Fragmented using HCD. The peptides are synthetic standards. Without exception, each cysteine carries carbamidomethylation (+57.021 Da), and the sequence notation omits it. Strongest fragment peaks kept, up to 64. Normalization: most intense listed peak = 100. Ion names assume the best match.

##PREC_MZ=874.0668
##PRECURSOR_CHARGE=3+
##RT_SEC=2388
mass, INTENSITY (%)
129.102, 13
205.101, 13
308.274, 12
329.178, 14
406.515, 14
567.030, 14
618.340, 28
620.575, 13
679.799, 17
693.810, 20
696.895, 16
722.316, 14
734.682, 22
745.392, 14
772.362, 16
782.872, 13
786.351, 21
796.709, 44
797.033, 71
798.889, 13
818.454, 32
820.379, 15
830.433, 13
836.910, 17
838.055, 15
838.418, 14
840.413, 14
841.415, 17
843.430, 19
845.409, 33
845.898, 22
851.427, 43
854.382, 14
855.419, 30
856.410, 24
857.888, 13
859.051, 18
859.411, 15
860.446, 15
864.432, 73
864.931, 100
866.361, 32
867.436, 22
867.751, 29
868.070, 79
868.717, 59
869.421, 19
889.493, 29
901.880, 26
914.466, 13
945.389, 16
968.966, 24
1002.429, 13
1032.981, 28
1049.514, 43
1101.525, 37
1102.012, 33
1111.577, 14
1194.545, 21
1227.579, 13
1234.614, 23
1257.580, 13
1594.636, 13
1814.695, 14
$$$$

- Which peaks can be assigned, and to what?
  y5+: 618.340
y7+ +SL: 818.454
y8+ +A: 889.493
y9+ +C: 1049.514
y11+ +GQ: 1234.614
y14++ +GLC: 782.872
y17++ +DKE: 968.966
y18++ +Q: 1032.981
y19++ +H: 1101.525
y19+++: 734.682
y20++ +W: 1194.545
y20+++: 796.709
b11++: 693.810
b12++ +G: 722.316
b13++ +Q: 786.351
b14++ +C: 866.361
b15++ +A: 901.880
b16++ +S: 945.389
a2+: 205.101
prec-H2O+++: 868.070

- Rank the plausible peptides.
  TMWHQDKEGLCGQCASLGCLLR (99%)